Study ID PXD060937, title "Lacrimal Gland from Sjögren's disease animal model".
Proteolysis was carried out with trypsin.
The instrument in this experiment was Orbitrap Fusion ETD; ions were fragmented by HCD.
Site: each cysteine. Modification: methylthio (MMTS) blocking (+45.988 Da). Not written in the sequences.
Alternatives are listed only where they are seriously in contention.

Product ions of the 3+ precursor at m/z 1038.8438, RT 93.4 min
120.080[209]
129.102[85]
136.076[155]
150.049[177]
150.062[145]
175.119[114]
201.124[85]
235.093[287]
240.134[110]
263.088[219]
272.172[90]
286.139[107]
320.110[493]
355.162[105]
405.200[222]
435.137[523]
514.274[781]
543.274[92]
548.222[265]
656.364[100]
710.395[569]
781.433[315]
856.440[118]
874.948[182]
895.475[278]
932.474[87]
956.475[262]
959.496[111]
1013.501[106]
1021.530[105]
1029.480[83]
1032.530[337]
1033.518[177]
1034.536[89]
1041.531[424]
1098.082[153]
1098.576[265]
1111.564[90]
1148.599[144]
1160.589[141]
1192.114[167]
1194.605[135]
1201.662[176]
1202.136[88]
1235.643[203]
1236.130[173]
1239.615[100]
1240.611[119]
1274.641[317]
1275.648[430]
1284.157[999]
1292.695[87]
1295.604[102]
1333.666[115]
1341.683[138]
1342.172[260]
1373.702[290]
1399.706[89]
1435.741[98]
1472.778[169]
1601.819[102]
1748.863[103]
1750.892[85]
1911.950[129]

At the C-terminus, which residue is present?
Arginine, symbol R.

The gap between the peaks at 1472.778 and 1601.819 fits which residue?
A difference of 129.041 is observed; it matches glutamate (E), residue mass 129.043.

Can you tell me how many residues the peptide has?
Number of residues: 29.

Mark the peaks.
y(1) = 175.119, y(5) = 514.274, y(7) = 710.395, y(8) = 781.433, y(9) = 895.475, y(10) = 1032.530, y(11) = 1160.589, y(12) = 1274.641, y(13) = 1373.702, y(14) = 1472.778, y(15) = 1601.819, y(16)++ = 874.948, y(17) = 1911.950, y(17)++ = 956.475, y(19)++ = 1041.531, y(20)++ = 1098.082, y(21)++ = 1148.599, y(22)++ = 1192.114, y(23)++ = 1235.643, y(24)++ = 1284.157, y(25)++ = 1341.683, y(26)+++ = 932.474, b(2) = 263.088, b(3) = 320.110, b(5) = 548.222, y(24)-NH3++ = 1275.648, a(2) = 235.093, internal GLD = 286.139, internal CGLD = 435.137, immonium F = 120.080, immonium Y = 136.076, y(20)++ isotope = 1098.576

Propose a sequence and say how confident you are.
ICGLDPSSTLGIYFEVVNQHNAPVPQGGR - 99%